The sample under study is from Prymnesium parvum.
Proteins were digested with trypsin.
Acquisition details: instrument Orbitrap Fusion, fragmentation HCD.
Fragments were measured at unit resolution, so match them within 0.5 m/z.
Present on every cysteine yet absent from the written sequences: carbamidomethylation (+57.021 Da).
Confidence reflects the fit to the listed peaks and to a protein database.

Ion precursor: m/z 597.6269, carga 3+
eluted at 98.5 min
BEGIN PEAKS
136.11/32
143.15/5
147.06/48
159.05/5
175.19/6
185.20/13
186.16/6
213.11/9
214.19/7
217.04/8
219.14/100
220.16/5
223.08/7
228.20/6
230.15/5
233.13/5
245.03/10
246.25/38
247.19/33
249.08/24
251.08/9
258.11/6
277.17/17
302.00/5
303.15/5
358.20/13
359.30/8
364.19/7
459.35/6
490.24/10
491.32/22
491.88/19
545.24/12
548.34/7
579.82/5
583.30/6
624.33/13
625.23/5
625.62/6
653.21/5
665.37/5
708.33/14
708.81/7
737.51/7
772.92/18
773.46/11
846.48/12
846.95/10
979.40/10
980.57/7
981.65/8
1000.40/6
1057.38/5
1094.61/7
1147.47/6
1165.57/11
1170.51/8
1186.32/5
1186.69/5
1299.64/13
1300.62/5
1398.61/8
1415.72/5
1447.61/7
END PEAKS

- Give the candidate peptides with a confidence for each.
  VFESYADYRDWLVK
Probability: 99%
Alternatives: none close

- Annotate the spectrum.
  136.11 -> immonium Y, 147.06 -> y1, 159.05 -> immonium W, 219.14 -> a2, 228.20 -> y2-H2O, 246.25 -> y2, 358.20 -> b3-H2O, 490.24 -> y7 2+, 545.24 -> y4, 583.30 -> y9 2+, 772.92 -> y12 2+, 846.48 -> y13 2+, 979.40 -> y7, 980.57 -> y7 isotope, 1094.61 -> y8, 1165.57 -> y9, 1398.61 -> y11-NH3, 1415.72 -> y11

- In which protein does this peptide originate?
  magnesium chelatase (AB1Y20_016567, A0AB34ICV3), residues 312 to 325.

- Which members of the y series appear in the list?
  y1, y2, y4, y7, y8, y9, y11, y12 and y13.

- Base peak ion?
  What appears at m/z 219.14 is a2, namely the first 2 residues (VF), charge 1+, minus CO.

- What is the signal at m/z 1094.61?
  It is y8 at m/z 1094.61: the last 8 residues (DYRDWLVK), charge 1+.